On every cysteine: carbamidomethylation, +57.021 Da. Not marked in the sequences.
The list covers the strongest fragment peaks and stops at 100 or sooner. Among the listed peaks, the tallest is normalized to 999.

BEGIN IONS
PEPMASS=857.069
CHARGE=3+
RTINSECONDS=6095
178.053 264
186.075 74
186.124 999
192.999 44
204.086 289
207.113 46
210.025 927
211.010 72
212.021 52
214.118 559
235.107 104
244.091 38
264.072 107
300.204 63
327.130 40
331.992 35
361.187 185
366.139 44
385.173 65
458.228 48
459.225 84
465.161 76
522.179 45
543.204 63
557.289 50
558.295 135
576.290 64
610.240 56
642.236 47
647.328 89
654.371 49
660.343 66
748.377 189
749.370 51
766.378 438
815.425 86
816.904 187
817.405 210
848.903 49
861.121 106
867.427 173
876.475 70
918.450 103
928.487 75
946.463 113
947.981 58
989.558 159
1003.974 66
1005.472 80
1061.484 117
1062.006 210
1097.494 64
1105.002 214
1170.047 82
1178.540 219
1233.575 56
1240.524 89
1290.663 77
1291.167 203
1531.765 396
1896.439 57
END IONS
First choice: NVFSDDGTTTPDNTDLKTAQAMAR (very high)
PTMs: none
Formula: C105H169N31O42S
Theoretical neutral mass: 2568.1762 Da
Intensity explained: 55%
Bonds covered: 14 of 23
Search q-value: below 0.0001
Precursor neutral mass: 2568.185 Da
Order not shown by the fragments: N1-V2, S4-D5, G7-T8, P11-D12, N13-D15, A21-R24
Matched peaks:
| m/z | ion |
|---|---|
| 186.124 | a2 |
| 214.118 | b2 |
| 766.378 | y14^2 |
| 1531.765 | y14 |
| 1178.540 | y22^2 |
| 1105.002 | y21^2 |
| 817.405 | y15^2 iso1 |
| 748.377 | y7 |
| 816.904 | y15^2 |
| 361.187 | b3 |
| 867.427 | y16^2 |
| 989.558 | y9 |
| 1061.484 | b20^2 |
| 946.463 | y18^2 |
| 235.107 | internal FS |
| 647.328 | y6 |
| 465.161 | internal FSDD |
| 876.475 | y8 |
| 660.343 | y12^2 |
| 1003.974 | y19^2 |
| 576.290 | y5 |
| 543.204 | internal PDNTD |
| 207.113 | internal FS-CO |
| 327.130 | internal PDN |

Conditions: Taxonomy: Arabidopsis thaliana. Sample conditions: material: seedlings, GFP immunoprecipitate. Enzymatic digestion was performed using trypsin. Acquired on Q Exactive Plus.